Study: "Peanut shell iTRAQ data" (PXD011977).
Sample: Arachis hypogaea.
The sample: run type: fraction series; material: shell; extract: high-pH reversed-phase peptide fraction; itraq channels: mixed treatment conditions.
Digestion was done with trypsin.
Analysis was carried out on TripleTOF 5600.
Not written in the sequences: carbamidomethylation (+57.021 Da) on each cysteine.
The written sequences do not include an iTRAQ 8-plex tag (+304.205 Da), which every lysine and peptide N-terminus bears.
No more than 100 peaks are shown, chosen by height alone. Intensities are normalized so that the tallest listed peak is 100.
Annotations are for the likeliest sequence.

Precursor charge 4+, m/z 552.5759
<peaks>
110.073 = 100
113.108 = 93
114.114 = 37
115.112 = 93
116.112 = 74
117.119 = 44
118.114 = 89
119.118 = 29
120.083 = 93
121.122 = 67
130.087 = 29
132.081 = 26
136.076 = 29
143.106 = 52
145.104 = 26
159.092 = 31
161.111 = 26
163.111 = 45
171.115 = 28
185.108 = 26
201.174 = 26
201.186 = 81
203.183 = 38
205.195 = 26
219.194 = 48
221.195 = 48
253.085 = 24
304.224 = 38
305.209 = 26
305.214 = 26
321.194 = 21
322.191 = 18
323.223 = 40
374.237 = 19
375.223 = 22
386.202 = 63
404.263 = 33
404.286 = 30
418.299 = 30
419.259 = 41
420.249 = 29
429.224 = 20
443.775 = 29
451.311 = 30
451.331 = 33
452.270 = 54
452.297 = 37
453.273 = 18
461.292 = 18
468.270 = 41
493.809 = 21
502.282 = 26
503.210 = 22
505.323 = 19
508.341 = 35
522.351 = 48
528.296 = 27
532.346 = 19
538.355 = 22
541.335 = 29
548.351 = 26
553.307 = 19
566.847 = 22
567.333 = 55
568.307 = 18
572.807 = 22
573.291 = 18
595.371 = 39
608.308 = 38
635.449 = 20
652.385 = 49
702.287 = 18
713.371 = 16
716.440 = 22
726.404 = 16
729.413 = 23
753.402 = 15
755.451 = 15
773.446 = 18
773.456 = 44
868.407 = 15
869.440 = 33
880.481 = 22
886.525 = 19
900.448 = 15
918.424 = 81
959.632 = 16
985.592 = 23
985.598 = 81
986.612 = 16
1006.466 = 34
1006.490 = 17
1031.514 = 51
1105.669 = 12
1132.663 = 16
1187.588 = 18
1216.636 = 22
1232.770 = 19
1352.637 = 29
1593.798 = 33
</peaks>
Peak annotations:
y1 +K 451.311
y2 +G 508.341
y3 +S 595.371
y4 +G 652.385
y5++ +P 375.223
b4 773.456
b5 +I 886.525
b5++ 443.775
b6 +V 985.598
b7 +F 1132.663
b7++ 566.847
b4-H2O 755.451
whole tag 305.209
reporter ion 113.108
reporter ion 114.114
reporter ion 115.112
reporter ion 116.112
reporter ion 117.119
reporter ion 118.114
reporter ion 119.118
reporter ion 121.122
Proposed sequence: RNPTIVFVLGGPGSGK - 90%
PTMs: only the fixed ones | Formula: C86[13C]14H167N27[15N]2O26 | Calculated mass: 2206.3047 Da | Bonds covered: 9 of 15 | Precursor neutral mass: 2206.274 Da